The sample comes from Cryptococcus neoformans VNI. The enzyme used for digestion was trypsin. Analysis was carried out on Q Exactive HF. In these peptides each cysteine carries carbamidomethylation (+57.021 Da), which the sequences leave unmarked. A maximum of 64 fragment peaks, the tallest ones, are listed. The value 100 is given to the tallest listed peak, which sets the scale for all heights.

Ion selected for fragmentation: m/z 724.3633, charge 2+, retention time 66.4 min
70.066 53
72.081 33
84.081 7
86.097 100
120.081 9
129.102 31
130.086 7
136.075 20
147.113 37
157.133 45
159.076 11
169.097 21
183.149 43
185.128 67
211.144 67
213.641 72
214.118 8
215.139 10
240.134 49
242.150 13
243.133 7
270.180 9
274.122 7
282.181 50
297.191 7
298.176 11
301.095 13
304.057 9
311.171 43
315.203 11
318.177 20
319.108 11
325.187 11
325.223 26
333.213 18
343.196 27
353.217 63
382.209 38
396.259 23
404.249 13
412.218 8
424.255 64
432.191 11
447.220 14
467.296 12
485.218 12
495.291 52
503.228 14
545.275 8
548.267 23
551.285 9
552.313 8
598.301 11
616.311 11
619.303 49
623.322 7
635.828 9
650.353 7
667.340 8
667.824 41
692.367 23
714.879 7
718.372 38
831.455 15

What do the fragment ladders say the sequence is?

Precursor: m/z 724.3633; charge: 2+; neutral mass: 1446.712 Da.

The y series is read from the C-terminus and starts from water plus a proton (19.018):
y1 147.113: +128.095 = K
y3 333.213: +186.100 = a gap (could be S + V, in either order)
y4 404.249: +71.036 = A
y5 551.285: +147.036 = M(+15.99)
y6 650.353: +99.068 = V
The gap from the last y ion to the whole peptide (MH+) is 797.37, which corresponds to a stretch of undetermined residues

b ladder, read from the N-terminal end, beginning with a proton (1.007):
b2 211.144: +210.137 = a gap (could be L/I + P, in either order)
b3 282.181: +71.037 = A
b4 353.217: +71.036 = A
b5 424.255: +71.038 = A
b6 495.291: +71.036 = A
b7 552.313: +57.022 = G
b8 667.340: +115.027 = D

From b 667.340, y 650.353 and the neutral mass: 131.03 = M

Partial sequence: <210.137>AAAAGDMVM[+15.9949]A<186.100>K.

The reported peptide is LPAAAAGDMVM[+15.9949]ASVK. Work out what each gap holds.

Gap 210.137 -> LP (210.137)
Gap 186.100 -> SV (186.100)
Peptide mass: 1446.721 Da (calculated).

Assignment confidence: 0.85
Ion assignments: 86.097 immonium L/I | 211.144 b2 | 424.255 b5 | 353.217 b4 | 70.066 immonium P | 495.291 b6 | 282.181 b3 | 240.134 internal PAA | 619.303 y13^2 | 311.171 internal PAAA | 183.149 a2 | 667.824 y14^2 | 382.209 internal PAAAA | 147.113 y1 | 72.081 immonium V | 129.102 y1-H2O | 325.223 a4 | 548.267 y11^2 | 692.367 precursor-CH4SO^2 | 396.259 a5 | 169.097 internal PA | 333.213 y3 | 404.249 y4 | 467.296 a6 | 159.076 internal AS | 315.203 y3-H2O | 551.285 y5 | 635.828 y14-CH4SO^2 | 667.340 b8 | 214.118 internal AAA | 552.313 b7 | 130.086 y1-NH3 | 650.353 y6 | 84.081 immonium K-NH3
Likely co-fragmented peptide: LAGTCIIVATEGNK/2 at m/z 723.88, with 185.128 b2 | 242.150 b3 | 318.177 y3 | 343.196 b4 | 447.220 y4 | 503.228 b5 | 616.311 b6 | 718.372 y7 | 831.455 y8